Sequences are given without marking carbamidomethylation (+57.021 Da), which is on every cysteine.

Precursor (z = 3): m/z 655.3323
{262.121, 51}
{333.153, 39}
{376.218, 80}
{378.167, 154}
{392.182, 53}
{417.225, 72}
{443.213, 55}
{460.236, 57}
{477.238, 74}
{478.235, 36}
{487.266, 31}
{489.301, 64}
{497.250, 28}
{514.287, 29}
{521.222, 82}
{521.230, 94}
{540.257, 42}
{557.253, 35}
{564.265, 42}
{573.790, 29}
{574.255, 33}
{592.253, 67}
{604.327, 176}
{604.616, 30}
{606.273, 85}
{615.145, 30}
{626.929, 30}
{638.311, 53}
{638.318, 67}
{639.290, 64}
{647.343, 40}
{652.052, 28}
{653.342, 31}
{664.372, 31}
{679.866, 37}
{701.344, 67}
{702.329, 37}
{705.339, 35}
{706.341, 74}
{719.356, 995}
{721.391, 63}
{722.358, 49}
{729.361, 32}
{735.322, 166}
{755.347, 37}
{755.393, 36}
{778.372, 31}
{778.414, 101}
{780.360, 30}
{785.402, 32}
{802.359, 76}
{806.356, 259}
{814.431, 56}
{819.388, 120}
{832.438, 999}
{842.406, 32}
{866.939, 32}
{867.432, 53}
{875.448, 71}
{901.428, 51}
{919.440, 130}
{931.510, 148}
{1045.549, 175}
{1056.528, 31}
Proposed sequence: DVYVEEALNVLDDLQTK (99%)
Chemical formula: C86H138N20O32
Intensity explained: 68%
Backbone bonds with an ion: 13 of 16
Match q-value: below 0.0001
Order taken from the database: D1-V2, Q15-K17
Ions assigned: {"376.218": "y3", "489.301": "y4", "604.327": "y5", "719.356": "y6", "832.438": "y7", "931.510": "y8", "1045.549": "y9", "679.866": "y12++", "875.448": "y15++", "378.167": "b3", "477.238": "b4", "606.273": "b5", "735.322": "b6", "806.356": "b7", "919.440": "b8", "701.344": "y6-H2O", "702.329": "y6-NH3", "814.431": "y7-H2O", "785.402": "y14-NH3++", "866.939": "y15-NH3++", "901.428": "b8-H2O", "392.182": "YVE internal", "443.213": "EEAL internal", "521.222": "YVEE internal"}

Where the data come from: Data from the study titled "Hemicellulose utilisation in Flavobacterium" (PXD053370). Derived from Flavobacterium sp. F52. Sample details: material: whole cells; medium: minimal A medium with glucose. Enzymatic digestion was performed using trypsin. MS/MS acquired on Orbitrap Fusion.